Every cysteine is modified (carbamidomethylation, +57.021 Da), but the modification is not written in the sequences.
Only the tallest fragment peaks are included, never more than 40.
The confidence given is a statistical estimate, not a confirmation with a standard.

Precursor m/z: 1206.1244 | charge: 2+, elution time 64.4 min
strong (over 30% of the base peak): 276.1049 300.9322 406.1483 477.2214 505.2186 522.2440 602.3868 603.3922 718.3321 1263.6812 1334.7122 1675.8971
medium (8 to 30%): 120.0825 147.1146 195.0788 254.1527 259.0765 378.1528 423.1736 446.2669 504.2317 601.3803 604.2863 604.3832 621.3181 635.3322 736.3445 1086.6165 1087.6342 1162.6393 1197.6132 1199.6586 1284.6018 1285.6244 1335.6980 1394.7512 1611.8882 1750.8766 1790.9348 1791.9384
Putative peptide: QM(+15.99)FVVDPMLATGGSAIM(+15.99)AIDALK
Estimated confidence: fairly confident, 90%
Share of listed intensity explained: 62%
Cleavages seen: 10 of 22
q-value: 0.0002
From protein: Uracil phosphoribosyltransferase (upp, A0AAW9K1K4)
Taxon: Carnobacterium maltaromaticum
Order not shown by the fragments: Q1-M2, P7-L9, G12-I19, D20-L22
Peak assignments: y1 (147.1146), y4 (446.2669), y12 (1162.6393), y13 (1263.6812), y14 (1334.7122), y17 (1675.8971), y18 (1790.9348), b2 (276.1049), b3 (423.1736), b4 (522.2440), b5 (621.3181), b6 (736.3445), b2-NH3 (259.0765), b3-NH3 (406.1483), b4-H2O (504.2317), b4-NH3 (505.2186), b5-NH3 (604.2863), b6-H2O (718.3321), precursor-NH3(2+) (1197.6132), F immonium (120.0825), y18+i (1791.9384)

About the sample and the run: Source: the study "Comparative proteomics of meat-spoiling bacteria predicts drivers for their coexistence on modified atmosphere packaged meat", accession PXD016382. Sample details: material: bacterial cells; medium: meat simulation medium; time: exponential growth phase. Cleavage enzyme: trypsin. The measurements used Q Exactive HF-X as the mass spectrometer and HCD for fragmentation.